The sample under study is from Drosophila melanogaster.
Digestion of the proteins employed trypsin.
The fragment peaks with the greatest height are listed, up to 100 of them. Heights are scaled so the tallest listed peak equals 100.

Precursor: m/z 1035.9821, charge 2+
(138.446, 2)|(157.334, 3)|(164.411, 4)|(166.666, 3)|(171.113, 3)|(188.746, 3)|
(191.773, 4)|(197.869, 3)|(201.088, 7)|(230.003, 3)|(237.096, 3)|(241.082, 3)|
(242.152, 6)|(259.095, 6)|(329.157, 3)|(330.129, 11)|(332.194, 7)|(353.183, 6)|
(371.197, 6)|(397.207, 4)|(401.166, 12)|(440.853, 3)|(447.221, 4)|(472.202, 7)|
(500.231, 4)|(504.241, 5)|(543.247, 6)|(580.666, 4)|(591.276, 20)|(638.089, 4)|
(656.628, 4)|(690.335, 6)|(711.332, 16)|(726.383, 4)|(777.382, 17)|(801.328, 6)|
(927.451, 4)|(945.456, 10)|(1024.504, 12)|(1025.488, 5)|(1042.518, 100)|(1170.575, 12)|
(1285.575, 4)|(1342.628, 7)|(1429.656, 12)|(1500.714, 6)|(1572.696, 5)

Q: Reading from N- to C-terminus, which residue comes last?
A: Lysine, i.e. K.

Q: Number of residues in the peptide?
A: 23 amino acid residues.

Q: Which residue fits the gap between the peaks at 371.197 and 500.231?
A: A gap of 129.034 fits glutamate (E), residue mass 129.043.

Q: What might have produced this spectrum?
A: VAAEEAASGDGAPPASVSGDGQK
Confidence in the match: 99%

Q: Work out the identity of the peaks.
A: b2 = 171.113; int AE = 201.088; int EE-H2O = 241.082; b3 = 242.152; int EE = 259.095; int AEE = 330.129; y3 = 332.194; b4-H2O = 353.183; b4 = 371.197; int AAEE = 401.166; y4 = 447.221; b5 = 500.231; y5 = 504.241; y6 = 591.276; y7 = 690.335; b8-H2O = 711.332; y8 = 777.382; y10-H2O = 927.451; y10 = 945.456; y11-H2O = 1024.504; y11-NH3 = 1025.488; y11 = 1042.518; y13 = 1170.575; y15 = 1342.628; y16 = 1429.656; y17 = 1500.714

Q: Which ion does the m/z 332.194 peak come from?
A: What appears at m/z 332.194 is y3, namely the last 3 residues (GQK), charge 1+.